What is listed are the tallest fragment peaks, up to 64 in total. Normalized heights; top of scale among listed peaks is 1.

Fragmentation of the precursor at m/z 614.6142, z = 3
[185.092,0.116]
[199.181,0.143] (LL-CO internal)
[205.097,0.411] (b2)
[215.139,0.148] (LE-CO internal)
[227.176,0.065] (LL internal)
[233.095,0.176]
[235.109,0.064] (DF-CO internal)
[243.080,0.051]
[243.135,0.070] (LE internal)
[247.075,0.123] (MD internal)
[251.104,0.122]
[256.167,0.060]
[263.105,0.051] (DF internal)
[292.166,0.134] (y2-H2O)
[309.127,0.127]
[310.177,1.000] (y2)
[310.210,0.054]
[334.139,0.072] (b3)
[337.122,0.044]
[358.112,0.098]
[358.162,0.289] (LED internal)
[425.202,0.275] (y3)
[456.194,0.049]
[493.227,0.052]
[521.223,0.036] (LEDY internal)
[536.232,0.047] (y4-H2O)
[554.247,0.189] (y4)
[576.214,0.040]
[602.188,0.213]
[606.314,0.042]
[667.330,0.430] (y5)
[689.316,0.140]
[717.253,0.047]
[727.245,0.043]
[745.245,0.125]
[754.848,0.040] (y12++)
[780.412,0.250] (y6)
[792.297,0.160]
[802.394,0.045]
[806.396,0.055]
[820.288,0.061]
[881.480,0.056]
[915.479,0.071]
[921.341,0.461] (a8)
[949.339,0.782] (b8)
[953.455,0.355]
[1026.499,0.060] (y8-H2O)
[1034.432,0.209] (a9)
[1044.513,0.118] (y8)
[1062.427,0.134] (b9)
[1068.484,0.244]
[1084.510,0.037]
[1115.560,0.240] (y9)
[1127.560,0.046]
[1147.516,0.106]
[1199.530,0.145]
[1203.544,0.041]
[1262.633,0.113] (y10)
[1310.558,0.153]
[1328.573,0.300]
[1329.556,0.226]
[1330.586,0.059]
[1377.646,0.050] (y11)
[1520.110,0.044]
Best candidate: GFEMDFAELLLEDYK with a sodium ion in place of a proton (+21.982 Da) (unlocalised) (confidence 90%)
Neutral mass: 1840.821 Da

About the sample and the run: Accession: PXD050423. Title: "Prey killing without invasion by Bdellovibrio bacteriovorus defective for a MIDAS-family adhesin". Conditions of this sample: organism: Escherichia coli prey with Bdellovibrio bacteriovorus predator; strain: B. bacteriovorus HD100 Δbd0875 on E. coli S17-1; material: empty bdelloplasts enriched by Percoll gradient; genotype: predator deletion of bd0875 (MIDAS adhesin). The enzyme used for digestion was trypsin. Note that the data were acquired on Q Exactive with HCD fragmentation.